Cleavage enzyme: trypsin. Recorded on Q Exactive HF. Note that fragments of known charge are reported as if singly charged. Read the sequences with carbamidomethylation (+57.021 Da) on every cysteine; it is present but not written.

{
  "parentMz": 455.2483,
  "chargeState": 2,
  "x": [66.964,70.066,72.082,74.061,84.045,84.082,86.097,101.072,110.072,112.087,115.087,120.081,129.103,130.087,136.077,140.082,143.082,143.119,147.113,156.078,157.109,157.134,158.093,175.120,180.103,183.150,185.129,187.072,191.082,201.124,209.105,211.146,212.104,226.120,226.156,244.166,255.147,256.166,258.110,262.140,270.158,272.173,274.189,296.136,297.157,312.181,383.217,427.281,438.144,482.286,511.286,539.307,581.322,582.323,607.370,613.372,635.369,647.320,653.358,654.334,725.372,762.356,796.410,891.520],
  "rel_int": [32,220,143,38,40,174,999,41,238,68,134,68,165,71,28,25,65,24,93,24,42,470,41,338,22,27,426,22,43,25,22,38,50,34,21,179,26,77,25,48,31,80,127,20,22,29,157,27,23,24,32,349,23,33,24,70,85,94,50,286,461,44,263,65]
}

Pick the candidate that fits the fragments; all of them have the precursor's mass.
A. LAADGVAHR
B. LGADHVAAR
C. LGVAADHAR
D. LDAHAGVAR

Candidate A. Matches (b and y ions) = 11 for A, 3 for B, 3 for C and 2 for D.

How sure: 99%
Ion assignments: y1 at 175.120, y2 at 312.181, y3 at 383.217, y4 at 482.286, y5 at 539.307, y5++ at 270.158, y6 at 654.334, y7 at 725.372, y8 at 796.410, b2 at 185.129, b3 at 256.166, y1-H2O at 157.109, y1-NH3 at 158.093, a2 at 157.134, AA-CO internal at 115.087, AA internal at 143.082, AD internal at 187.072, AH internal at 209.105, AAD internal at 258.110, imm(V) at 72.082, imm(L/I) at 86.097, imm(H) at 110.072, imm(R-NH3) at 112.087